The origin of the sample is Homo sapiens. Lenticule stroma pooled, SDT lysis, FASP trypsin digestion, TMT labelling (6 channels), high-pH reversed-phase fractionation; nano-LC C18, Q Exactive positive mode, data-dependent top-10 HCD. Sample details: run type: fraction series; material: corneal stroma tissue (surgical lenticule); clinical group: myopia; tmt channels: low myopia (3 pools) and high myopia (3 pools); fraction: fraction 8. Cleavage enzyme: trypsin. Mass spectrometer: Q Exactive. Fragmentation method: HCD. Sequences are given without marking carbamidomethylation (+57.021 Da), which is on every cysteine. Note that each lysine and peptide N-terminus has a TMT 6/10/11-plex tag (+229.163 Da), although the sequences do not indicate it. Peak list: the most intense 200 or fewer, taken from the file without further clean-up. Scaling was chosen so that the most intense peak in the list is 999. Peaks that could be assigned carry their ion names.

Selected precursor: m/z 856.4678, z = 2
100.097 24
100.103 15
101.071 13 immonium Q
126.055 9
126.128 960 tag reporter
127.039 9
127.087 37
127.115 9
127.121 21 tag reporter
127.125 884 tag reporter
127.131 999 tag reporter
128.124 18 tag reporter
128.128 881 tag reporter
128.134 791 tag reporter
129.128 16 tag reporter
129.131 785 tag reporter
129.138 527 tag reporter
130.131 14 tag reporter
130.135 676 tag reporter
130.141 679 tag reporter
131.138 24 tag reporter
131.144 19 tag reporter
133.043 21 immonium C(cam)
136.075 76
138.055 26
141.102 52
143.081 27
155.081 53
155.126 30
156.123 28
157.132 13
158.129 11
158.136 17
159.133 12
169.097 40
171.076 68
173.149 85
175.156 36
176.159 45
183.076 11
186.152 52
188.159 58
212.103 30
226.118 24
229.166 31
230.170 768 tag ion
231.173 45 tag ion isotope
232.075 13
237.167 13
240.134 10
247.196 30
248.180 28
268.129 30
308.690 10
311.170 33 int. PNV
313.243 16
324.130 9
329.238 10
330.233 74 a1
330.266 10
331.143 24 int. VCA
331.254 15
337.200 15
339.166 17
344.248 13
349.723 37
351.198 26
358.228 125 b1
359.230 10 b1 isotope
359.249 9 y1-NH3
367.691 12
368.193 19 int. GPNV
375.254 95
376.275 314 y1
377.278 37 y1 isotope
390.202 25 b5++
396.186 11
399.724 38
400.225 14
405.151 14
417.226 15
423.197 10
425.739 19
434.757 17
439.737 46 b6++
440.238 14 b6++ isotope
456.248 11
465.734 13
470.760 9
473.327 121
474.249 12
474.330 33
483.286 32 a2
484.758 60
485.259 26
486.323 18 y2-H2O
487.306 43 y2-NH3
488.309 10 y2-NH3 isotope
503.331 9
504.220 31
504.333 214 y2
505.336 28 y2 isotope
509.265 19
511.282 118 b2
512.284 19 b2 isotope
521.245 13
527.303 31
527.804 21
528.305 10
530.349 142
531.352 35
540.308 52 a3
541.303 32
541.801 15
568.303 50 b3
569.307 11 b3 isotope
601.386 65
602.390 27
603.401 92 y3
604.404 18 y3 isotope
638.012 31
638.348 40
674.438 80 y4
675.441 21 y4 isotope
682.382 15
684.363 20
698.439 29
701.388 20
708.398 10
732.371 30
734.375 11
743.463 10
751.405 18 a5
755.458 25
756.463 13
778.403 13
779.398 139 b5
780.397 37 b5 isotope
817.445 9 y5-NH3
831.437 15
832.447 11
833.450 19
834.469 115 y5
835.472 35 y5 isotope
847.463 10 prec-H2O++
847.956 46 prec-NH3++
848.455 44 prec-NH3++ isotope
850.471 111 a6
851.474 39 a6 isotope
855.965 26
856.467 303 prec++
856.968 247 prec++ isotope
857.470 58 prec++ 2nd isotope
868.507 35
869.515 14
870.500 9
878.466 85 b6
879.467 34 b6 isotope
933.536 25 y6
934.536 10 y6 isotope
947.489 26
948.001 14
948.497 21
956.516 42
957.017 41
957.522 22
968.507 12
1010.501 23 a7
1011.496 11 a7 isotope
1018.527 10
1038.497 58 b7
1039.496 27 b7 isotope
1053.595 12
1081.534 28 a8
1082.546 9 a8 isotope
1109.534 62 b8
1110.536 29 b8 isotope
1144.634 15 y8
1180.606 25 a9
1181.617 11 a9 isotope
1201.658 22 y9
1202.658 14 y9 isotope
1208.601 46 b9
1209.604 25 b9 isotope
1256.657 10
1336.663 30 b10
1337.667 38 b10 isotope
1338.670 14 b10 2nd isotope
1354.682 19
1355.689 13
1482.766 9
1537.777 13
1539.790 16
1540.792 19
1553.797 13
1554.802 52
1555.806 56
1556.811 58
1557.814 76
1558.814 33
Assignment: QH[Oxidation]GPNVCAVQK (confidence 90%)
PTMs: oxidation on H2; Molecular formula: C67[13C]8H124N20[15N]2O21S; Precursor mass error: -1.8 ppm; Explained intensity: 78%; Cleavages seen: 9 of 10; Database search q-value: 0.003; Taxon: Homo sapiens; Stretches of unproven order: P4-N5